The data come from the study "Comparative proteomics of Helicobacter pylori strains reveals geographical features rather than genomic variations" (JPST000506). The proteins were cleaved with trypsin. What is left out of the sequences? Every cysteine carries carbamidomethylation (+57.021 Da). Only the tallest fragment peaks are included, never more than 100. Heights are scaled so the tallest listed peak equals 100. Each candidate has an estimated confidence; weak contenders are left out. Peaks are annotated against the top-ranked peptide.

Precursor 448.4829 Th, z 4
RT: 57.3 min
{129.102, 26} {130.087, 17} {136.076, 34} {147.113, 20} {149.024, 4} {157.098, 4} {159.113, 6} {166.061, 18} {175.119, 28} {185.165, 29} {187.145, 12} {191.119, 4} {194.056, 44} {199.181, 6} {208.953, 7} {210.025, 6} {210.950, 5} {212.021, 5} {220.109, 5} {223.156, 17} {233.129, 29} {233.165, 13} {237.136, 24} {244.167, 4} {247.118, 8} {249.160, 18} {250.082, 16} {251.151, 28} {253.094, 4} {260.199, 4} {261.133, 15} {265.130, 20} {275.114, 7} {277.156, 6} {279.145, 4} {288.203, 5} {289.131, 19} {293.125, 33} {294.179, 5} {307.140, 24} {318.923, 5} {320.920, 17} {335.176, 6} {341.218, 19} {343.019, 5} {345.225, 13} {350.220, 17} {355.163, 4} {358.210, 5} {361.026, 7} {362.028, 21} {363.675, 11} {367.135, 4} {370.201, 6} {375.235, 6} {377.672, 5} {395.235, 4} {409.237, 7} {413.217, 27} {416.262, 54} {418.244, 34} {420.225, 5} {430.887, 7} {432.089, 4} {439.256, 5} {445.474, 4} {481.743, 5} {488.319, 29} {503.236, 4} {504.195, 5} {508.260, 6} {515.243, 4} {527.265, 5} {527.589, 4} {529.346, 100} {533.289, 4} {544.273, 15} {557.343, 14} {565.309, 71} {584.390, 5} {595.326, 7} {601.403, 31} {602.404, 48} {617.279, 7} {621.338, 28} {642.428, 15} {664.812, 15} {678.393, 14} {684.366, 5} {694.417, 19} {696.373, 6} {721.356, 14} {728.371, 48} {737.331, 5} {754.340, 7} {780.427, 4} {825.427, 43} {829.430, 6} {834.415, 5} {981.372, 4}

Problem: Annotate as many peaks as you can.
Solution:
mz,ion
175.12,y(1)
288.20,y(2)
565.31,y(5)
728.37,y(6)
825.43,y(7)
413.22,y(7)++
481.74,y(8)++
664.81,y(11)++
721.36,y(12)++
350.22,b(3)
829.43,b(7)
185.17,a(2)
367.14,internal HDN
503.24,internal HLHD
504.20,internal HDNH
136.08,Imm-Y

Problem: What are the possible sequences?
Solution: LVHLHDNHPYGGYLR - 99%